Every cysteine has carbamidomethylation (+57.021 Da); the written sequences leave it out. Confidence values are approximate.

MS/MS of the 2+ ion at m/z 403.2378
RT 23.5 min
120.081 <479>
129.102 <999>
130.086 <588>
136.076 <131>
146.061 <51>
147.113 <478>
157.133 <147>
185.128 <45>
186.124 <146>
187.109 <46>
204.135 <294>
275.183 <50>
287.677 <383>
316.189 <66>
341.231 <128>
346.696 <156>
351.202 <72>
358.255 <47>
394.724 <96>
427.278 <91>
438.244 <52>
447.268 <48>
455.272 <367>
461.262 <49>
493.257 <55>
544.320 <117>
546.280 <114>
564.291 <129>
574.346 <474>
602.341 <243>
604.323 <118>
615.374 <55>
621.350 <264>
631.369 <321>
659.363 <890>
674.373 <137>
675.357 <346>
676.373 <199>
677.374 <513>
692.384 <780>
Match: LARNFGK
Reliability: 99%
Molecular formula: C36H60N12O9; Calculated mass: 804.4606 Da; Bonds covered: 6 of 6; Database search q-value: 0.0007; Precursor neutral mass: 804.461 Da; Termini: one end was not made by the enzyme; Residues whose order the peaks leave open: none
Peak annotations:
m/z 129.102: y_1-H2O
m/z 659.363: b_6
m/z 692.384: y_6
m/z 130.086: y_1-NH3
m/z 120.081: imm F
m/z 147.113: y_1
m/z 574.346: a_5
m/z 455.272: b_4
m/z 675.357: y_6-NH3
m/z 631.369: a_6
m/z 204.135: y_2
m/z 621.350: y_5
m/z 602.341: b_5
m/z 346.696: y_6 2+
m/z 157.133: a_2
m/z 186.124: y_2-H2O
m/z 341.231: b_3
m/z 604.323: y_5-NH3
m/z 394.724: prec-NH3 2+
m/z 427.278: a_4
m/z 351.202: y_3
m/z 438.244: b_4-NH3
m/z 187.109: y_2-NH3
m/z 185.128: b_2

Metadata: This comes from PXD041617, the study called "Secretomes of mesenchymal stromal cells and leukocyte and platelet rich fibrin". Organism(s): Homo sapiens. Recorded for this sample: material: L-PRF conditioned medium; extract: conditioned medium, 3 kDa ultrafiltration. The protease here was trypsin. Instrument and fragmentation method: LTQ Orbitrap Elite, HCD.